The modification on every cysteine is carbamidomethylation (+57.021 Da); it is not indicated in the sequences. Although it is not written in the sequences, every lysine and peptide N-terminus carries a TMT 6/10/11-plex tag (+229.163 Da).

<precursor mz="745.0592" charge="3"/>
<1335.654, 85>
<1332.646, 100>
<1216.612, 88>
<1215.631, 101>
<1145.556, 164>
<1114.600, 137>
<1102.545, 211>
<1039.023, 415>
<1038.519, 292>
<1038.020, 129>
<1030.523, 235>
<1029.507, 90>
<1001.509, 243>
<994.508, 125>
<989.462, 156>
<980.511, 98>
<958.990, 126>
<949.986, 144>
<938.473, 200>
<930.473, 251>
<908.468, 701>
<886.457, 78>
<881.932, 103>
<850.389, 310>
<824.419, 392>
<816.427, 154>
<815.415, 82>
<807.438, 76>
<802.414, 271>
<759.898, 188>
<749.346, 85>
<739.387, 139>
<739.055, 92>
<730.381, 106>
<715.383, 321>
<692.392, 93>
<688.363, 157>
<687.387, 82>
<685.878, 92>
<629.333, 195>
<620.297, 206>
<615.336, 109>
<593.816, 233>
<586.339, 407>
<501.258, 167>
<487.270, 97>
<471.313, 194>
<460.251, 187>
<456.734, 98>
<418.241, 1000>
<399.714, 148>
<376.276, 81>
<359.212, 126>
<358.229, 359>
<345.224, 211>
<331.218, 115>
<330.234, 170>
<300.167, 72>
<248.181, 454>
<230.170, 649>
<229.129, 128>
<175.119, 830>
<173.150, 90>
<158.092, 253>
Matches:
* QLDETNALLRTESDTAAR, 99%
Modifications: only the fixed ones | Chemical formula: C89[13C]4H158N27[15N]O35 | Theoretical neutral mass: 2232.1549 Da | Error: +0.4 ppm | From protein: Rho-associated protein kinase 2 (ROCK2, O75116) | Taxon: Homo sapiens | Measured neutral mass: 2232.156 Da
Labelled peaks: y1-NH3 158.092 | y1 175.119 | y2-NH3 229.129 | intact tag 230.170 | y3-NH3 300.167 | a1 330.234 | b1 358.229 | y4 418.241 | b2 471.313 | b3 586.339 | y6 620.297 | a4 687.387 | b10(2+) 692.392 | b4 715.383 | parent-H2O(3+) 739.055 | parent-NH3(3+) 739.387 | y7 749.346 | y14(2+) 759.898 | b12(2+) 807.438 | y15-H2O(2+) 815.415 | b5 816.427 | y15(2+) 824.419 | y8 850.389 | y16(2+) 881.932 | b14(2+) 908.468 | b6 930.473 | y17(2+) 938.473 | b15-H2O(2+) 949.986 | b15(2+) 958.990 | y9-NH3 989.462 | b16(2+) 994.508 | b7 1001.509 | y10-NH3 1102.545 | b8 1114.600 | y11-NH3 1215.631

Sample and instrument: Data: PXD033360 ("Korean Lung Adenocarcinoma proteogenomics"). Sampled organism(s): Homo sapiens. Experimental condition: material: lung tissue; clinical group: never-smoker lung adenocarcinoma without EGFR or ALK alteration; extract: tryptic peptides, high-pH reversed-phase fraction, global proteome; fraction: 24. Cleaved with trypsin. Instrument: Q Exactive (fragmentation by HCD).